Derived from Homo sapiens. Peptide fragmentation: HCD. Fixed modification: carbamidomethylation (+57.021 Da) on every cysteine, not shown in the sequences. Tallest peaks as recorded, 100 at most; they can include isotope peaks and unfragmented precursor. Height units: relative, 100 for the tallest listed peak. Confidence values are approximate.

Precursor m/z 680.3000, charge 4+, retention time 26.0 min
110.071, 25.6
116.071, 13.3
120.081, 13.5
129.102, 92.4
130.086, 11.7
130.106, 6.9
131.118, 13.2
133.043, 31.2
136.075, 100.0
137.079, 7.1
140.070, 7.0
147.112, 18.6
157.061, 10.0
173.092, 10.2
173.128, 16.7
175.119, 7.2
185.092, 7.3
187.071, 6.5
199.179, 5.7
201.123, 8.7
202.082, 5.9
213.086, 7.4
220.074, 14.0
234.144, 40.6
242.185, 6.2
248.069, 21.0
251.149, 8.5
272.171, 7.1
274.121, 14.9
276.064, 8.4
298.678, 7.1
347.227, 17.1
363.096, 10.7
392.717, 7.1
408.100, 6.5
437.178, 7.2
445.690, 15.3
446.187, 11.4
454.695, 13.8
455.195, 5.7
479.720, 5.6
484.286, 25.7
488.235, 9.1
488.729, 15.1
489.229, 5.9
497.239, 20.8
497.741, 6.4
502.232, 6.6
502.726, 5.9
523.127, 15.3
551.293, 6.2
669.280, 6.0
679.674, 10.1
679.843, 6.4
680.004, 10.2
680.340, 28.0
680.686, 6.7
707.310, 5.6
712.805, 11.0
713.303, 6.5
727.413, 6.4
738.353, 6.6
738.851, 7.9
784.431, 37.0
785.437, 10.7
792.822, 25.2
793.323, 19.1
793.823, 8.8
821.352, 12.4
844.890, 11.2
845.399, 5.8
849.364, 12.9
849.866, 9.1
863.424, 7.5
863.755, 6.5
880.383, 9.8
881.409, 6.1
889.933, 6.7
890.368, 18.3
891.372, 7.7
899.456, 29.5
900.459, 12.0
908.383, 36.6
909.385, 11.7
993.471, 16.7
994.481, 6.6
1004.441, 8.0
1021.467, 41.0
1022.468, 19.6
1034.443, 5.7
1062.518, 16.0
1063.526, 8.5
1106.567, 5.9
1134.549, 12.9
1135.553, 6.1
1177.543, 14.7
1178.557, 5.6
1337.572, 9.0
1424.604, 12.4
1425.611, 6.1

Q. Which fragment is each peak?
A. 147.11 is y1 +K, 234.14 is y2 +S, 347.23 is y3 +I, 484.29 is y4 +H, 727.41 is y7 +GSV, 784.43 is y8 +G, 392.72 is y8(2+), 899.46 is y9 +D, 1062.52 is y10 +Y, 1177.54 is y11 +D, 1337.57 is y12 +C, 1424.60 is y13 +S, 712.81 is y13(2+), 792.82 is y14(2+) +C, 849.36 is y15(2+) +I, 707.31 is b6, 821.35 is b7 +N, 908.38 is b8 +S, 454.70 is b8(2+), 1021.47 is b9 +L, 1134.55 is b10 +I, 129.10 is y1-H2O, 130.09 is y1-NH3, 890.37 is b8-H2O, 445.69 is b8-H2O(2+), 1004.44 is b9-NH3, 502.23 is b9-H2O(2+), 502.73 is b9-NH3(2+), 880.38 is a8, 993.47 is a9, 173.13 is int. SL-CO, 187.07 is int. EG, 201.12 is int. SL, 202.08 is int. SN, 220.07 is int. CS-CO, 248.07 is int. CS, 251.15 is int. HI, 274.12 is int. IC, 276.06 is int. CD, 363.10 is int. SCD, 408.10 is int. CSC, 523.13 is int. CSCD, 110.07 is immonium H, 133.04 is immonium C(cam), 136.08 is immonium Y, 130.11 is y1-H2O isotope, 137.08 is immonium Y isotope, 455.20 is b8(2+) isotope, 713.30 is y13(2+) isotope, 785.44 is y8 isotope, 793.32 is y14(2+) isotope, 793.82 is y14(2+) 2nd isotope, 849.87 is y15(2+) isotope, 891.37 is b8-H2O isotope, 900.46 is y9 isotope, 909.39 is b8 isotope, 994.48 is a9 isotope, 1022.47 is b9 isotope, 1063.53 is y10 isotope, 1135.55 is b10 isotope, 1178.56 is y11 isotope, 1425.61 is y13 isotope

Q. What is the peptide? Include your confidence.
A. YNREGSNSLICSCDYDGGSVHISK
Conf.: confident, 99%